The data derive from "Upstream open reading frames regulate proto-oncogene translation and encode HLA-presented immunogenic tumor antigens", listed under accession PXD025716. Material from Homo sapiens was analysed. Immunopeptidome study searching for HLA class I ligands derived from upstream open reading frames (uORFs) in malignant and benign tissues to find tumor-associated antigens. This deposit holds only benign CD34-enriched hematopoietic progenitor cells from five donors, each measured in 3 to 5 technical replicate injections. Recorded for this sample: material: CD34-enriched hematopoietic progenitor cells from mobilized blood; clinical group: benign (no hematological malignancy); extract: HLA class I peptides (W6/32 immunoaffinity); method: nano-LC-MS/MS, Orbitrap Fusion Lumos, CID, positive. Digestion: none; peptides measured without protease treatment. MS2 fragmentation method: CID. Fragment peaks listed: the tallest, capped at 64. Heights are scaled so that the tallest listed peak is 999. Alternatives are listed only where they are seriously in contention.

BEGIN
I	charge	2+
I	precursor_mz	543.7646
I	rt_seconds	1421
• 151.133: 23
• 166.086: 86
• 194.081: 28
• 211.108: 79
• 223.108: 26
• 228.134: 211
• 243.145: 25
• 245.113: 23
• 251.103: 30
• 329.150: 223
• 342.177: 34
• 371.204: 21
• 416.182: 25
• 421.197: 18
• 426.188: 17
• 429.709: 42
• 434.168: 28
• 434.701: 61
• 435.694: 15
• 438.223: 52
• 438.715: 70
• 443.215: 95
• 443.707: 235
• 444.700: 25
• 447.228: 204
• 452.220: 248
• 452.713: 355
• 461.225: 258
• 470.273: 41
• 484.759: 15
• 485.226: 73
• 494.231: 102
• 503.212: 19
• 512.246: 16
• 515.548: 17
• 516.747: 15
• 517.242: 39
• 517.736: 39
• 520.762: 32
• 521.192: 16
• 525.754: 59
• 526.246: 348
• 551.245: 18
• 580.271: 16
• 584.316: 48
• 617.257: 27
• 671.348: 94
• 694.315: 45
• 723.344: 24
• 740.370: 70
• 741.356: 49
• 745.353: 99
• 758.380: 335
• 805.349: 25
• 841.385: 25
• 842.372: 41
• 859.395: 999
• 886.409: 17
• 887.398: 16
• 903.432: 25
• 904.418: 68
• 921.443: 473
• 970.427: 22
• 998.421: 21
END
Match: VQNKNSSYF, 99%
PTMs: none | Molecular formula: C48H71N13O16 | Precursor mass error: +0.4 ppm | Cleavages seen: 8 of 8 | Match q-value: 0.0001 | Stretches of unproven order: none
Ions assigned:
- y1, 166.086
- b2-17, 211.108
- int(SY-28), 223.108
- b2, 228.134
- int(NK), 243.145
- int(SY), 251.103
- y2, 329.150
- b3, 342.177
- int(QNK), 371.204
- y3, 416.182
- y7-18(2+), 421.197
- b8-18(2+), 452.220
- b8-17(2+), 452.713
- b8(2+), 461.225
- b4, 470.273
- y8-18(2+), 485.226
- y8(2+), 494.231
- y4, 503.212
- b5, 584.316
- y5, 617.257
- b6, 671.348
- b7-18, 740.370
- b7-17, 741.356
- y6, 745.353
- b7, 758.380
- y7-18, 841.385
- y7-17, 842.372
- y7, 859.395
- b8-18, 903.432
- b8-17, 904.418
- b8, 921.443
- y8-17, 970.427